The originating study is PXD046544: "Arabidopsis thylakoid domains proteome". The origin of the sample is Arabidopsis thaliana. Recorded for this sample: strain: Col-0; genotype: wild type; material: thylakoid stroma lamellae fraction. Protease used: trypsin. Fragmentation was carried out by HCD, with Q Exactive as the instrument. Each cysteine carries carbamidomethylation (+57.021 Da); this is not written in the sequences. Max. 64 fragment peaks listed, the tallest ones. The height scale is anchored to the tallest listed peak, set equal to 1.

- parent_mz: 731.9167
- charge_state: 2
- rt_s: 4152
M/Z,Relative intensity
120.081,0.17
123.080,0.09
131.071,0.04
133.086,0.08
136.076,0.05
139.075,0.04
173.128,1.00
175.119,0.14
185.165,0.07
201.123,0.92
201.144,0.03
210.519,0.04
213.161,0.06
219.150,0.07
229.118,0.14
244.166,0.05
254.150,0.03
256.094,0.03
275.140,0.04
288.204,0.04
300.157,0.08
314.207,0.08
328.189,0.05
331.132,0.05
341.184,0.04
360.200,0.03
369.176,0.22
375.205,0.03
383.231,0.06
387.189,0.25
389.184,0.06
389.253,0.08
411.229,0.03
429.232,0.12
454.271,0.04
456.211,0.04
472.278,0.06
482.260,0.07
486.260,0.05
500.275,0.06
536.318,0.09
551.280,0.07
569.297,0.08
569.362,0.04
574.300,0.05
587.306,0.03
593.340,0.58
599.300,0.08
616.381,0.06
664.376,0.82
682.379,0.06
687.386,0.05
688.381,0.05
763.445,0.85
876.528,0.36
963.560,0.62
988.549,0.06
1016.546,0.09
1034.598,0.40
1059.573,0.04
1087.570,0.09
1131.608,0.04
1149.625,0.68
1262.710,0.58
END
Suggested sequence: TVIDASLVAGFTIR
Conf.: 99%
Modified residues: none
Theoretical neutral mass: 1461.8191 Da
Mass error: -0.2 ppm
Cleavages seen: 12 of 13
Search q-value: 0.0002
Protein: ATP synthase subunit delta, chloroplastic (ATPD, Q9SSS9)
Location: 188-201
Order not fixed by the main ion series: T1-V2
Identified fragments: 173.128 (a2+) | 201.123 (b2+) | 763.445 (y7+) | 664.376 (y6+) | 1149.625 (y11+) | 963.560 (y9+) | 593.340 (y5+) | 1262.710 (y12+) | 1034.598 (y10+) | 876.528 (y8+) | 387.189 (int. IDAS) | 120.081 (F immonium) | 175.119 (y1+) | 229.118 (int. ID) | 429.232 (b4+) | 536.318 (y4+) | 300.157 (int. IDA) | 389.253 (y3+) | 314.207 (b3+) | 569.297 (b6-H2O+) | 185.165 (int. VI-CO) | 482.260 (b5-H2O+) | 213.161 (int. VI) | 500.275 (b5+) | 682.379 (b7-H2O+) | 472.278 (a5+) | 328.189 (int. VID) | 1131.608 (y11-H2O+) | 288.204 (y2+) | 587.306 (b6+) | 375.205 (int. VAGF)